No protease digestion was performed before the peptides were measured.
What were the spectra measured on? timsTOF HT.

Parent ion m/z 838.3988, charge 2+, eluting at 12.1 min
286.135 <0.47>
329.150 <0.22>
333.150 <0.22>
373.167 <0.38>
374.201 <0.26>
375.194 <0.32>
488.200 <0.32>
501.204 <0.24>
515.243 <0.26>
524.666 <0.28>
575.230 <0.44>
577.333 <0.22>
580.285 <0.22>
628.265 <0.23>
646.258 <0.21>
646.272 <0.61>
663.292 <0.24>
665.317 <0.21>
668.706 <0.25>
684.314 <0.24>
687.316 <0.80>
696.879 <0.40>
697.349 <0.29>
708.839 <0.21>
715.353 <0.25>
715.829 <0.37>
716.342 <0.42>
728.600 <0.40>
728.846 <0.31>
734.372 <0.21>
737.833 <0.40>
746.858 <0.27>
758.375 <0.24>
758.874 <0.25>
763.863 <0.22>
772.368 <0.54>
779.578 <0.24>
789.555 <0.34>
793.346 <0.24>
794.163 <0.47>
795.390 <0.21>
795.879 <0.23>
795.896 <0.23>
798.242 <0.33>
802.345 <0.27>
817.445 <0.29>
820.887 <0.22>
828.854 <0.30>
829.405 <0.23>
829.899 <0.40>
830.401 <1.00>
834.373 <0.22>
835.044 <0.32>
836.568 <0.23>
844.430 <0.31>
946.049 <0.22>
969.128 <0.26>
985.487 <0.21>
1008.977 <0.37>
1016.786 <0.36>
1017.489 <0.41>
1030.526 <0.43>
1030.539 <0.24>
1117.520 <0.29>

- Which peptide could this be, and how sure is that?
  SPTSDSASVQRADAGLN
Confidence: 98%

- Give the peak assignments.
  - y4+, 374.201
- y8+, 844.430
- y10+, 1030.526
- b3+, 286.135
- b4+, 373.167
- b5+, 488.200
- b6+, 575.230
- b7+, 646.272
- b14++, 687.316
- b15++, 715.829
- b16++, 772.368
- y15-NH3++, 737.833
- b7-H2O+, 628.265
- b16-NH3++, 763.863
- parent-H2O++, 829.405
- parent-NH3++, 829.899

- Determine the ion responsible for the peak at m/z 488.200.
  m/z 488.200: b5+, the first 5 residues (SPTSD), charge 1+.

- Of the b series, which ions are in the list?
  b3, b4, b5, b6, b7, b14, b15 and b16.

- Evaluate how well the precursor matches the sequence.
  Compared with the calculated m/z (838.3977), the error amounts to +1.3 ppm.

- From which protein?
  AN1-type zinc finger protein 5 (Zfand5, O88878), residues 58 to 74.